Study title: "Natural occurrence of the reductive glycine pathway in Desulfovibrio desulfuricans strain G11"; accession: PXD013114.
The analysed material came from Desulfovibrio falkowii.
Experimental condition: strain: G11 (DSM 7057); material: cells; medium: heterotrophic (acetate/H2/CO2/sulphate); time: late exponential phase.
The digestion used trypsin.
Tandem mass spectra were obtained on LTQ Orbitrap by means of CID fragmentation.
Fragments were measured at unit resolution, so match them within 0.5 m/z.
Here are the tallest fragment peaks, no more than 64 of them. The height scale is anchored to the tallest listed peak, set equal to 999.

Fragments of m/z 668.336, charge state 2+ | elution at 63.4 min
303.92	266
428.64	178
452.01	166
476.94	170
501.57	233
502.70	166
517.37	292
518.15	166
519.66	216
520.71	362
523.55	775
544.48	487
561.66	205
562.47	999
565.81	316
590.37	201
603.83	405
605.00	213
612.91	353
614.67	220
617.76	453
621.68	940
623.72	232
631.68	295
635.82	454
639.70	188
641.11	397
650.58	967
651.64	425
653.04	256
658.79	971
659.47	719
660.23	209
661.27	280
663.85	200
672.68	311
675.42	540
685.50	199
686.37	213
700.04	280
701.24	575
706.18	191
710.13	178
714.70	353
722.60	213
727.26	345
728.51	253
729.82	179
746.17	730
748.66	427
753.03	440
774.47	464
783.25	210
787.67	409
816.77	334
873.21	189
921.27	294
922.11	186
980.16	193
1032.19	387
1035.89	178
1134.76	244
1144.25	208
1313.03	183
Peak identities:
m/z 590.37: y5
m/z 661.27: y6
m/z 774.47: y7
m/z 1134.76: y10
m/z 562.47: b5
m/z 675.42: b6
m/z 659.47: p-H2O++
Sequence: SNVNFLAANTER - 0.99
Modifications: none
Molecular formula: C56H90N18O20
Calculated monoisotopic mass: 1334.6579 Da
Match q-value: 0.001
From protein: biotin carboxylase (Defa_22240, A0ABQ0EAZ8)
Protein positions: 464-475
Observed mass: 1334.657 Da